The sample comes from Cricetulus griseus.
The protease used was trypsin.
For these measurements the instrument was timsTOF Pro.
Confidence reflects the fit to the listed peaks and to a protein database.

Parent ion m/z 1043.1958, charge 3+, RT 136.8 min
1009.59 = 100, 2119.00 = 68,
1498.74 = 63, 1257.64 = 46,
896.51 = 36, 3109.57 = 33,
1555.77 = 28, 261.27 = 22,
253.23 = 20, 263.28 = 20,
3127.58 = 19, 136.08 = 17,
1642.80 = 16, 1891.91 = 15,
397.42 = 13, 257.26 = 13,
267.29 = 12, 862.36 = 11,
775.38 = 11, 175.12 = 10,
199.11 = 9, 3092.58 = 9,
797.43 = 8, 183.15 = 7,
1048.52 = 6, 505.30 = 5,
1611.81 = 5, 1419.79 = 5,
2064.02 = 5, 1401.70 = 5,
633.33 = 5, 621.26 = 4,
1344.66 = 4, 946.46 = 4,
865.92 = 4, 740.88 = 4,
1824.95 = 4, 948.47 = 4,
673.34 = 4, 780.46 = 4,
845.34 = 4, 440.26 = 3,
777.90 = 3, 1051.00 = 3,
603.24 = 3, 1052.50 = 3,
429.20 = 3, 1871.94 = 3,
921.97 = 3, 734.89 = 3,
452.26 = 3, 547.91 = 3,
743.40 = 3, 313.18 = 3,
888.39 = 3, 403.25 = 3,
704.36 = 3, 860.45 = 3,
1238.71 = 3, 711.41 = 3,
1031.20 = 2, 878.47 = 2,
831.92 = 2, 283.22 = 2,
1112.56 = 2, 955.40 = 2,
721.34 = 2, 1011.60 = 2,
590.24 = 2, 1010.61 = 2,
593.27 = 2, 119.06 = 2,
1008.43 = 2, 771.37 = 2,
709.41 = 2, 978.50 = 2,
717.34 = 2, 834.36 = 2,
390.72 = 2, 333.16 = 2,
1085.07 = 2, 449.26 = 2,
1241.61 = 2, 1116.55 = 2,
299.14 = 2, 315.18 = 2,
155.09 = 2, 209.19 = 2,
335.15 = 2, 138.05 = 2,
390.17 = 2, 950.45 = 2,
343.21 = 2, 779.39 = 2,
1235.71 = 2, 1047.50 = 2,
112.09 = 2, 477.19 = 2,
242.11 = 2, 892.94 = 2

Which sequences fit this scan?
{"(+304.21)-YEISVIPEYSSGPGSPLTGNAATEEVR": "99%"}

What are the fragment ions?
175.12 y1
633.33 y5
704.36 y6
946.46 y9
1047.50 y10
1257.64 y12
1401.70 y14
1498.74 y15
1555.77 y16
1642.80 y17
2119.00 y21
1116.55 y22²⁺
797.43 b4
896.51 b5
1009.59 b6
740.88 y15-H2O²⁺
1051.00 y21-H2O²⁺
1611.81 b12-H2O
3127.58 parent
242.11 int. SGP
299.14 int. SGPG
390.17 int. PEY
112.09 imm(R-NH3)
136.08 imm(Y)